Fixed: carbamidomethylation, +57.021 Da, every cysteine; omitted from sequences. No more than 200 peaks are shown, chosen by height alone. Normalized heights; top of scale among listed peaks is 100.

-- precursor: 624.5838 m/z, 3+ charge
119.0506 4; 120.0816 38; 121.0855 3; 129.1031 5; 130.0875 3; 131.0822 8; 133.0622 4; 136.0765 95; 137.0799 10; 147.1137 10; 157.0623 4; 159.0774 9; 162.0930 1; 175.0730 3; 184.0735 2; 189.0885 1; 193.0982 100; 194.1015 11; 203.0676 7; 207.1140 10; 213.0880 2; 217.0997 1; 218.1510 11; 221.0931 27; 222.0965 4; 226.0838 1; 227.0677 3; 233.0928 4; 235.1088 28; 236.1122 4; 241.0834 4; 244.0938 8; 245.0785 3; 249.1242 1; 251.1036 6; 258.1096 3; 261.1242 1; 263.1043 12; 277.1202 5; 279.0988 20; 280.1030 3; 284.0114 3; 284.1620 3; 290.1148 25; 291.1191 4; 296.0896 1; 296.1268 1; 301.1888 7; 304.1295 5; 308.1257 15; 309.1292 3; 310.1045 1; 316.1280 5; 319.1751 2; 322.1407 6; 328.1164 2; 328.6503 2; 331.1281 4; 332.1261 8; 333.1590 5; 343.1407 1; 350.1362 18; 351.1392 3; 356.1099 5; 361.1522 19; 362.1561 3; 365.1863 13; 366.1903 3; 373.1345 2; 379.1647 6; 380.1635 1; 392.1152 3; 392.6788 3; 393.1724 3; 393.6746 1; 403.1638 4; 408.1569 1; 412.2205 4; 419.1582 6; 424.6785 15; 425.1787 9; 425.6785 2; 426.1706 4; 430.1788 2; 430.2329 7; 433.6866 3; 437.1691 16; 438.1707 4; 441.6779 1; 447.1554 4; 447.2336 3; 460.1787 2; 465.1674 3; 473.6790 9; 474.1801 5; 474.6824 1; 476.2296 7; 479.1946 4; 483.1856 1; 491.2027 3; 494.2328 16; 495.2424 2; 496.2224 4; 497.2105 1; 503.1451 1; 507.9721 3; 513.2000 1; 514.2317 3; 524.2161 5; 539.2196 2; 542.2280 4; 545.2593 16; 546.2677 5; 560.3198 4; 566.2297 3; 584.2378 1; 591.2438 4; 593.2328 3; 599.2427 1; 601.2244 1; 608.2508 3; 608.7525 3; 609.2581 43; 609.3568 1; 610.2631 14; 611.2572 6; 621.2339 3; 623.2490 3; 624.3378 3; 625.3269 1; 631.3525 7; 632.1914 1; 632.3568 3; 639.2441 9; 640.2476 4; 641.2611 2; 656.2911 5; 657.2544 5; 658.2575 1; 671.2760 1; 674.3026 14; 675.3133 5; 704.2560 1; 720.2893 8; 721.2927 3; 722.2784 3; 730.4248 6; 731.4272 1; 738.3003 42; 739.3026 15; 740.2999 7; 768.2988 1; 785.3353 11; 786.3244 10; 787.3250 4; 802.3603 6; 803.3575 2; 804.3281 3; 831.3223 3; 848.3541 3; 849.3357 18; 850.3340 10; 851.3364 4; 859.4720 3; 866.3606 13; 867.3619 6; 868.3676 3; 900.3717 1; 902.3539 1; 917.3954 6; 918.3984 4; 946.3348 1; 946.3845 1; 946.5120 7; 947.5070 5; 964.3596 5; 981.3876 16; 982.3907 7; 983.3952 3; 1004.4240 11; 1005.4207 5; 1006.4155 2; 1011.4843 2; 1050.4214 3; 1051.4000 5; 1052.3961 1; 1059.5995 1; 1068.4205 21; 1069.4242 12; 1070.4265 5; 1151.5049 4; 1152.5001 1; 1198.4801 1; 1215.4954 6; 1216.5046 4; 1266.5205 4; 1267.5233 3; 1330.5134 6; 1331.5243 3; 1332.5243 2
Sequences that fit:
  GYSAYDFSDQEDEM(+15.99)AK, probability 0.99
Mods: oxidation on M14
Formula: C79H110N18O33S
Precursor error: +4.9 ppm
Bonds covered: 14 of 15
Precursor neutral mass: 1870.730 Da
Stretches of unproven order: G1-Y2
Fragment annotation: 120.0816 = imm F, 121.0855 = imm F 13C, 129.1031 = y1-H2O, 130.0875 = y1-NH3, 131.0822 = internal SA-CO, 136.0765 = imm Y, 137.0799 = imm Y 13C, 147.1137 = y1, 159.0774 = internal SA, 175.0730 = internal SD-CO, 193.0982 = a2, 194.1015 = a2 13C, 203.0676 = internal SD, 207.1140 = internal AY-CO, 218.1510 = y2, 221.0931 = b2, 222.0965 = b2 13C, 227.0677 = internal ED-H2O, 233.0928 = internal YS-H2O, 235.1088 = internal AY, 236.1122 = internal AY 13C, 244.0938 = internal DQ, 245.0785 = internal ED, 251.1036 = internal YS, 258.1096 = internal QE, 263.1043 = internal DF, 279.0988 = internal YD, 280.1030 = internal YD 13C, 290.1148 = b3-H2O, 291.1191 = b3-H2O 13C, 296.1268 = y5-H2O^2+, 301.1888 = y3-CH4SO, 304.1295 = internal YSA-H2O, 308.1257 = b3, 309.1292 = b3 13C, 322.1407 = internal YSA, 331.1281 = internal SDQ, 350.1362 = internal AYD, 351.1392 = internal AYD 13C, 361.1522 = b4-H2O, 362.1561 = b4-H2O 13C, 365.1863 = y3, 366.1903 = y3 13C, 373.1345 = internal DQE, 379.1647 = b4, 392.1152 = internal DEM(+15.99), 424.6785 = y7-H2O^2+, 425.1787 = y7-H2O^2+ 13C, 425.6785 = y7-H2O^2+ 13C2, 426.1706 = internal YDF, 430.2329 = y4-CH4SO, 433.6866 = y7^2+, 437.1691 = internal SAYD, 438.1707 = internal SAYD 13C, 465.1674 = internal DFSD, 491.2027 = y8^2+, 494.2328 = y4, 513.2000 = internal YDFS, 514.2317 = a5, 524.2161 = b5-H2O, 542.2280 = b5, 545.2593 = y5-CH4SO, 546.2677 = y5-CH4SO 13C, 591.2438 = y5-H2O, 599.2427 = y10-H2O^2+, 608.2508 = y10^2+, 608.7525 = y10^2+ 13C, 609.2581 = y5, 610.2631 = y5 13C, 639.2441 = b6-H2O, 640.2476 = b6-H2O 13C, 657.2544 = b6, 658.2575 = b6 13C, 674.3026 = y6-CH4SO, 720.2893 = y6-H2O, 721.2927 = y6-H2O 13C, 738.3003 = y6, 739.3026 = y6 13C, 740.2999 = y6 13C2, 802.3603 = y7-CH4SO, 803.3575 = y7-CH4SO 13C, 804.3281 = b7, 848.3541 = y7-H2O, 849.3357 = y7-NH3, 850.3340 = y7-NH3 13C, 851.3364 = y7-NH3 13C2, 866.3606 = y7, 867.3619 = y7 13C, 868.3676 = y7 13C2, 917.3954 = y8-CH4SO, 918.3984 = y8-CH4SO 13C, 964.3596 = y8-NH3, 981.3876 = y8, 982.3907 = y8 13C, 983.3952 = y8 13C2, 1004.4240 = y9-CH4SO, 1005.4207 = y9-CH4SO 13C, 1006.4155 = y9-CH4SO 13C2, 1051.4000 = y9-NH3, 1052.3961 = y9-NH3 13C, 1068.4205 = y9, 1069.4242 = y9 13C, 1070.4265 = y9 13C2, 1215.4954 = y10, 1216.5046 = y10 13C, 1266.5205 = y11-CH4SO, 1267.5233 = y11-CH4SO 13C, 1330.5134 = y11, 1331.5243 = y11 13C, 1332.5243 = y11 13C2

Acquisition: Sampled organism(s): Homo sapiens. Proteins were subjected to digestion with trypsin. Acquired with HCD fragmentation.